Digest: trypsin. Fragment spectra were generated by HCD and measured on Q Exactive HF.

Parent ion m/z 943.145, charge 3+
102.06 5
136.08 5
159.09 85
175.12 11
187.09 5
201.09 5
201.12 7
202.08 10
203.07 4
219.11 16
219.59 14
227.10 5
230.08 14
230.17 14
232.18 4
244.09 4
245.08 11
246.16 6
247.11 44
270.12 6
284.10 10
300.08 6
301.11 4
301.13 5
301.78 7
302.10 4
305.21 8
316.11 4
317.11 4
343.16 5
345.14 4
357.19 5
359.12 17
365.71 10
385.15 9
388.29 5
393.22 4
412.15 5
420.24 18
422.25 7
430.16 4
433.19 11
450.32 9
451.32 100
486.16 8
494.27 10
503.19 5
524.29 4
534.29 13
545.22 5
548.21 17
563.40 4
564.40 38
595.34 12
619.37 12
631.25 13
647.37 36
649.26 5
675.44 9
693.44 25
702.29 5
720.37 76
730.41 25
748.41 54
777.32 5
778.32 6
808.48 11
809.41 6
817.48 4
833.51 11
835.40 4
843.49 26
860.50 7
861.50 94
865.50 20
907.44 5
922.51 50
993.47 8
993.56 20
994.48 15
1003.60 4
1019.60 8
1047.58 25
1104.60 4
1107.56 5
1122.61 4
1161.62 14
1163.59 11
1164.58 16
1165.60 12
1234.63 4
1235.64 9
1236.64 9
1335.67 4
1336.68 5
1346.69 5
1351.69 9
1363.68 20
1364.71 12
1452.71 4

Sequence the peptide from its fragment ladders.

Precursor m/z 943.145 at 3+ works out to 2826.413 Da neutral mass.

Start at 19.018 (water plus a proton) and follow the y series from the C-terminus:
y1 451.32: +432.30 = K(+304.21)
y2 564.40: +113.08 = L/I
y3 693.44: +129.04 = E
y4 808.48: +115.04 = D
y5 865.50: +57.02 = G
y6 922.51: +57.01 = G
y7 993.56: +71.05 = A
From: last y ion; to: whole peptide (MH+); difference: 1833.86 = unidentified residues

Stepping through the b ions from the N-terminus, beginning from a proton (1.007):
b1 420.24: +419.23 = D with the terminal +304.21
b2 534.29: +114.05 = N
b3 647.37: +113.08 = L/I
b4 748.41: +101.04 = T
b5 861.50: +113.09 = L/I
b6 1047.58: +186.08 = W
b7 1161.62: +114.04 = N
b9 1363.68: +202.06 = a gap (could be A + M, or D + S, in either order)

Across the two ladders, b 1363.68 to the complement of y 993.56: 471.19 = unidentified residues

The steps fix [TMTpro]-DNLTLWN(202.06 Da)(471.19 Da)AGGDELK[TMTpro], where a mass stands for residues that they leave open. Read L as L or I.

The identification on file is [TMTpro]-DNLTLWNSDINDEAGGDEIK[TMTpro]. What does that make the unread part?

202.06 = SD (calculated 202.059)
471.19 = INDE (calculated 471.197)
Calculated mass 2826.417 Da; observed 2826.413 Da.

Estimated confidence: 0.99
Identified fragments: 451.32 (y(1)), 564.40 (y(2)), 693.44 (y(3)), 808.48 (y(4)), 865.50 (y(5)), 922.51 (y(6)), 993.56 (y(7)), 420.24 (b(1)), 534.29 (b(2)), 647.37 (b(3)), 748.41 (b(4)), 861.50 (b(5)), 1047.58 (b(6)), 1161.62 (b(7)), 1363.68 (b(9)), 675.44 (y(3)-H2O), 1104.60 (y(8)-H2O), 730.41 (b(4)-H2O), 843.49 (b(5)-H2O), 619.37 (a(3)), 201.09 (int. EA), 202.08 (int. NS), 203.07 (int. SD), 230.08 (int. ND), 245.08 (int. DE), 301.11 (int. AGGD), 301.13 (int. WN), 302.10 (int. GDE), 316.11 (int. DEA), 317.11 (int. NSD), 343.16 (int. DIN), 359.12 (int. NDE), 430.16 (int. NDEA), 503.19 (int. WNSD), 102.06 (E immonium), 159.09 (W immonium), 305.21 (intact tag)